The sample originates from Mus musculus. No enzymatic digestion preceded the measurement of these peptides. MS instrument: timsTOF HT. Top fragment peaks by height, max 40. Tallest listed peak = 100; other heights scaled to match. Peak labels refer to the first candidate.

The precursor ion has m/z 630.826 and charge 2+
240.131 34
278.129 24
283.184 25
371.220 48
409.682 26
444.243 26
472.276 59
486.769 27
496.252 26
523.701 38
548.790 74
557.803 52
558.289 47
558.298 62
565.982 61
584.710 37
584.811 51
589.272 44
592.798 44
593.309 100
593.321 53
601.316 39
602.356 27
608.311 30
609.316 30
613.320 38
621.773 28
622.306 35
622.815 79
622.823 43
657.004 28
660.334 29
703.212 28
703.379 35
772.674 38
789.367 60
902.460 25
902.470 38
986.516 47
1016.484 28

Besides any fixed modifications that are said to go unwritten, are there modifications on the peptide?
No, none.

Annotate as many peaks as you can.
b2-H2O (240.131) | b4 (472.276) | b9-H2O++ (548.790) | b10++ (593.309) | b5 (601.316) | parent-NH3++ (622.306) | y6 (660.334) | y7 (789.367) | y8 (902.460) | b8 (986.516)

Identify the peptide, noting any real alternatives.
KETIEQEKQAG
Confidence: 99%
Runners-up: -

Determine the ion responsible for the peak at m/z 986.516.
Peak at m/z 986.516, assigned b8: the first 8 residues (KETIEQEK), charge 1+.

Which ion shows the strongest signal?
That peak, m/z 593.309, is b10++: the first 10 residues (KETIEQEKQA), charge 2+.